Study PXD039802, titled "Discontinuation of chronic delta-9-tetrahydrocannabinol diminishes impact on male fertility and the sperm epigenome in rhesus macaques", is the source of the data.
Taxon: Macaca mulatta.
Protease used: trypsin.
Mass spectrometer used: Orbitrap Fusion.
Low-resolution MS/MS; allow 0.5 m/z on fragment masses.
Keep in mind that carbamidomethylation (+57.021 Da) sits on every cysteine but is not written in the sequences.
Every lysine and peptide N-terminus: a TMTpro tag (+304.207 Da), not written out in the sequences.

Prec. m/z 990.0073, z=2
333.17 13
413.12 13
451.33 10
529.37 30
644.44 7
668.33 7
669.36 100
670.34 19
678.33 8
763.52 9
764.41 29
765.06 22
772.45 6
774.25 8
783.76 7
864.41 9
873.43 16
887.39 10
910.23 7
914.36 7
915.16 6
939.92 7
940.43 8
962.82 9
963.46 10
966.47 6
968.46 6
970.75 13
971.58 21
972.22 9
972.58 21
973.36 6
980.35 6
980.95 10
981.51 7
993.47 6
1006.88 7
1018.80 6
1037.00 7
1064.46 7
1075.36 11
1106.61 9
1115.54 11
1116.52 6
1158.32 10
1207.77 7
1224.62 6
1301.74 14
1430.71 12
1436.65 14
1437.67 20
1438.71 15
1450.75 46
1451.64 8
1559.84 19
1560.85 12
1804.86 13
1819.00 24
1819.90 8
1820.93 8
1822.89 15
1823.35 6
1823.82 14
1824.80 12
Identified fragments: 529.37 [y4], 644.44 [y5], 678.33 [b3], 772.45 [y6], 864.41 [b4], 873.43 [y7], 968.46 [y8-H2O], 980.95 [precursor-H2O(2+)], 993.47 [b5], 1106.61 [b6], 1115.54 [y9], 1116.52 [y9 M+1], 1207.77 [b7], 1301.74 [y10], 1430.71 [y11], 1450.75 [b9], 1451.64 [b9 M+1], 1559.84 [y12], 1560.85 [y12 M+1], 1804.86 [b12]
Match: DEEWELTQDQLIR (99%)
Formula: C80[13C]7H136N20[15N]2O30
Error: +1.6 ppm
Intensity explained: 30%
Backbone bonds with an ion: 10 of 12
Residues whose order the peaks leave open: Q10-I12